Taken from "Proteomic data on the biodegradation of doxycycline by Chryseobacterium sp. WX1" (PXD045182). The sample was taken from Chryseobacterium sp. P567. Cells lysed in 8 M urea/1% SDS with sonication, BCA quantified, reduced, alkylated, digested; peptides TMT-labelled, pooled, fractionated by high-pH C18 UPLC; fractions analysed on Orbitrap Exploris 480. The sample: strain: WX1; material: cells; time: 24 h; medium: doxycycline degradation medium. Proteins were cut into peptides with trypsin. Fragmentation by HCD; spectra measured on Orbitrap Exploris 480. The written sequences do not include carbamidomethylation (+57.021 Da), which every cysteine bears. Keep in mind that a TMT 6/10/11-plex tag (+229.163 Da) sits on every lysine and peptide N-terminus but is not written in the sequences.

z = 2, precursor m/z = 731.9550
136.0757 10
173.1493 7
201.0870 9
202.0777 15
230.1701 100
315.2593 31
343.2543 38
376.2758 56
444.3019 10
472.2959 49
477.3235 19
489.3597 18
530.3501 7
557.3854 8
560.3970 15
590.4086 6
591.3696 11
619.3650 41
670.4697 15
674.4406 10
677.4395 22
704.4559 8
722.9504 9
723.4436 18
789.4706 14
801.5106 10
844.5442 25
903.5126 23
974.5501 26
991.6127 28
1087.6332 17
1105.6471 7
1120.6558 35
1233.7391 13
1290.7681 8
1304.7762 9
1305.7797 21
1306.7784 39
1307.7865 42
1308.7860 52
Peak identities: y1 +K 376.2758, y2 +L 489.3597, y3 +A 560.3970, y4 +N 674.4406, y6 +LG 844.5442, y7 +F 991.6127, y8 +E 1120.6558, b1 +I 343.2543, b2 +E 472.2959, b3 +F 619.3650, b5 +LG 789.4706, b6 +N 903.5126, b7 +A 974.5501, b8 +L 1087.6332, a1 315.2593, a2 444.3019, a3 591.3696, p-H2O^2 722.9504, p-NH3^2 723.4436, cleaved tag 230.1701
Peptide matches:
#1 IEFLGNALK 99%
Chemical formula: C63[13C]8H117N13[15N]2O17 | Theoretical neutral mass: 1461.8961 Da | Mass error: -0.4 ppm | Explained intensity: 64% | Precursor neutral mass: 1461.895 Da | Order taken from the database: L4-G5